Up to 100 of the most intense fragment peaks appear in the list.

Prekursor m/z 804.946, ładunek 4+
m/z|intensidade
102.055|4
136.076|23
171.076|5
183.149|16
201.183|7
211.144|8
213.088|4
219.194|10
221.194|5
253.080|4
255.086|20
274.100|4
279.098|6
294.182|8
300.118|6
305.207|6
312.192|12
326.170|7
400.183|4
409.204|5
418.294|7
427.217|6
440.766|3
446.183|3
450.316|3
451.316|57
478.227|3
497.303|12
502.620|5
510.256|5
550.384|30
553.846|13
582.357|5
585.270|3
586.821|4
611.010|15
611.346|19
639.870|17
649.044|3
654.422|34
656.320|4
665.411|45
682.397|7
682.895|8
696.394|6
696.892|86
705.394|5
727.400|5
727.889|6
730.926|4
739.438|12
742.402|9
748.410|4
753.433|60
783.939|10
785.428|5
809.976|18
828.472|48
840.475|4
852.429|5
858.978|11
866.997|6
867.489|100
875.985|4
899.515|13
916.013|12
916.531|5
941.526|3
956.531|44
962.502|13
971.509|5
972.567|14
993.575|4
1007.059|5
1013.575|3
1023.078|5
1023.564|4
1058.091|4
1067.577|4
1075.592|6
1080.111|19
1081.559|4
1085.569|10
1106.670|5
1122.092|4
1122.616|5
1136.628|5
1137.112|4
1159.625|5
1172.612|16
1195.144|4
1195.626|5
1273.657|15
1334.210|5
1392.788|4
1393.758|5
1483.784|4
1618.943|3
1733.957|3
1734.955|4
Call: [iTRAQ8plex]-LHVPELLGDNIIDPITSEGAYDVK[iTRAQ8plex] [0.99]
PTMs: an iTRAQ 8-plex tag on the N-terminus and an iTRAQ 8-plex tag on K24
Molecular formula: C131[13C]14H234N34[15N]2O45
Monoisotopic mass: 3215.7539 Da
Source protein: Glutamate--cysteine ligase (PHATRDRAFT_27240, B7FYG6)
Location: 688-711
Species: Phaeodactylum tricornutum
Residues the ladder does not order: H2-V3, P4-E5
Explained peaks: {"E immonium": 102.055, "Y immonium": 136.076, "internal PI-CO": 183.149, "internal PI": 211.144, "internal DP": 213.088, "internal SEG": 274.100, "internal YD": 279.098, "internal PIT-H2O": 294.182, "internal PIT": 312.192, "internal VPE": 326.170, "internal LGDN": 400.183, "b1": 418.294, "internal DPIT": 427.217, "b5++": 440.766, "y1": 451.316, "b6++": 497.303, "y2": 550.384, "b7++": 553.846, "b8++": 582.357, "b9++": 639.870, "b3": 654.422, "y3": 665.411, "b10++": 696.892, "y11++": 742.402, "b11++": 753.433, "b12++": 809.976, "y4": 828.472, "b13-NH3++": 858.978, "b13++": 867.489, "y5": 899.515, "b14++": 916.013, "y6": 956.531, "b15++": 972.567, "b16++": 1023.078, "b17-NH3++": 1058.091, "y7-H2O": 1067.577, "y7": 1085.569, "b18-NH3++": 1122.616, "b19++": 1159.625, "y8": 1172.612, "b20++": 1195.144, "y9": 1273.657, "b10": 1392.788, "y11": 1483.784, "b12": 1618.943, "b13": 1733.957, "b13 13C": 1734.955}

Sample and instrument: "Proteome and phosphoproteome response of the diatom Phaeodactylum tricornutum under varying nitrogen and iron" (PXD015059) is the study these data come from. The biological material was derived from Phaeodactylum tricornutum. Trypsin digestion, iTRAQ 8-plex labelling, fractionation, IMAC phosphopeptide enrichment for phospho runs, LC-MS/MS on LTQ Orbitrap Velos or Velos Pro. Experimental condition: material: cells. Proteolysis was carried out with trypsin. Instrument | LTQ Orbitrap Velos.